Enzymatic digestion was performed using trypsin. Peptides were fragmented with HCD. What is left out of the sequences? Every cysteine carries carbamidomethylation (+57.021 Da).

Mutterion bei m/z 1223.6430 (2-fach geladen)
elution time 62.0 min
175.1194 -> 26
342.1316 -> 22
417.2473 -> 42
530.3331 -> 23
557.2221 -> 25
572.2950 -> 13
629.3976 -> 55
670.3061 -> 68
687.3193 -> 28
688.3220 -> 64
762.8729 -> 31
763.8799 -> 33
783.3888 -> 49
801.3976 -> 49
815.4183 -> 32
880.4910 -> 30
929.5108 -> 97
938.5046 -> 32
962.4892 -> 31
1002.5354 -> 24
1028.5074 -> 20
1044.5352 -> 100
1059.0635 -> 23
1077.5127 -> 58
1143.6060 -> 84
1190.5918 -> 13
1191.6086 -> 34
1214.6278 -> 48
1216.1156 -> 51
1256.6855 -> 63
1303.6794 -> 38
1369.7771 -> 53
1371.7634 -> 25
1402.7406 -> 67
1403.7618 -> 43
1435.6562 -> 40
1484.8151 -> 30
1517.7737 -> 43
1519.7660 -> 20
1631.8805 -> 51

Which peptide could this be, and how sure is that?
- VTELEDKFDLLVDANDVILER	99%

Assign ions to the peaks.
- 175.1194: y1
- 417.2473: y3
- 530.3331: y4
- 572.2950: b5
- 629.3976: y5
- 687.3193: b6
- 815.4183: b7
- 880.4910: y15++
- 929.5108: y8
- 962.4892: b8
- 1002.5354: y17++
- 1044.5352: y9
- 1059.0635: y18++
- 1077.5127: b9
- 1143.6060: y10
- 1190.5918: b10
- 1214.6278: precursor-H2O++
- 1256.6855: y11
- 1303.6794: b11
- 1369.7771: y12
- 1402.7406: b12
- 1484.8151: y13
- 1517.7737: b13
- 1631.8805: y14

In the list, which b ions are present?
b5, b6, b7, b8, b9, b10, b11, b12 and b13.

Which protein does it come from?
Exosome complex component 10 (EXOSC10, Q01780), residues 103 to 123.